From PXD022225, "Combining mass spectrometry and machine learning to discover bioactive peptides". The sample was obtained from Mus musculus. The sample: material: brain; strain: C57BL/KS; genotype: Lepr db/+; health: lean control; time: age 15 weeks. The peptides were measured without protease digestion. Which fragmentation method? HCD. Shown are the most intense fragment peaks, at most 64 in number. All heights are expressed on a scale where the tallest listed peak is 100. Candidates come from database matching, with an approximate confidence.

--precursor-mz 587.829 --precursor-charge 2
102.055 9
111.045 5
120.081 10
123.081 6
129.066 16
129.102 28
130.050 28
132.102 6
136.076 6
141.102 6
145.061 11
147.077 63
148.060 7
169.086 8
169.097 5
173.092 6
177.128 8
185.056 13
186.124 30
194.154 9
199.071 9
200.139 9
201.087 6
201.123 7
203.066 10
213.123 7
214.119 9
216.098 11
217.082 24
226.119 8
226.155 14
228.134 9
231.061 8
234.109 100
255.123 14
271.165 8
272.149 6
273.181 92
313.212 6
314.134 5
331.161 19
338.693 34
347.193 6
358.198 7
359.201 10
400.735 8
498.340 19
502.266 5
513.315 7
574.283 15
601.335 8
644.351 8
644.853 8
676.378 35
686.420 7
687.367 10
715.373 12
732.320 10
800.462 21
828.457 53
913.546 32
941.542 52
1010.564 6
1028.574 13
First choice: AESRTLGIISQ (prob. 0.99)
Calculated mass: 1173.6354 Da | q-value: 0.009
Assignments: 102.06 (imm. E); 129.07 (y1-H2O+); 130.05 (y1-NH3+); 147.08 (y1+); 173.09 (a2+); 201.09 (b2+); 216.10 (y2-H2O+); 217.08 (y2-NH3+); 234.11 (y2+); 347.19 (y3+); 715.37 (b7+); 800.46 (a8+); 828.46 (b8+); 913.55 (a9+); 941.54 (b9+); 1010.56 (b10-H2O+); 1028.57 (b10+)